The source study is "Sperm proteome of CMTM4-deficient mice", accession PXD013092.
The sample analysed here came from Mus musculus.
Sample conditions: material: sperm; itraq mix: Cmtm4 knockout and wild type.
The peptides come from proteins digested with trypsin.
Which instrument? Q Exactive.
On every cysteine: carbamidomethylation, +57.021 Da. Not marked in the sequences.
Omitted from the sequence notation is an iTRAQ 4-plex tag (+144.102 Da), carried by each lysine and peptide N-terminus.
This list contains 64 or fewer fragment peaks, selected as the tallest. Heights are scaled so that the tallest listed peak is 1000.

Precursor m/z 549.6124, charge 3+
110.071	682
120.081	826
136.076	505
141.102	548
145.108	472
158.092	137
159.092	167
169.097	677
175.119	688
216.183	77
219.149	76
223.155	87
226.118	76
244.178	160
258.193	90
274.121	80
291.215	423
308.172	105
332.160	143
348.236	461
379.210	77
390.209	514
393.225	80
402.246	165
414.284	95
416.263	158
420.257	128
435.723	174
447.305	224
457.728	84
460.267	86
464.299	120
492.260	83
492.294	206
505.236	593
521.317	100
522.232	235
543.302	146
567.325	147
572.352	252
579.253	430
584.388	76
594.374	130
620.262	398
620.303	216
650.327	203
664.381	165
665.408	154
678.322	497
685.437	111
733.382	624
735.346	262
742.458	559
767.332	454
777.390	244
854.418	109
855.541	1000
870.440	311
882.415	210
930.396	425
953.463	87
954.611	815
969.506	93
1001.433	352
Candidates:
  FDDGVVHLCWVR | 99%
Error: -0.2 ppm
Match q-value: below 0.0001
Identified fragments: 110.071 = imm. H, 120.081 = imm. F, 145.108 = whole tag, 158.092 = y1-NH3, 159.092 = imm. W, 175.119 = y1, 379.210 = a2, 393.225 = int(GVVH), 435.723 = y6 2+, 457.728 = b7 2+, 460.267 = y3, 522.232 = b3, 579.253 = b4, 620.303 = y4, 650.327 = a5, 678.322 = b5, 733.382 = y5, 777.390 = b6, 870.440 = y6, 969.506 = y7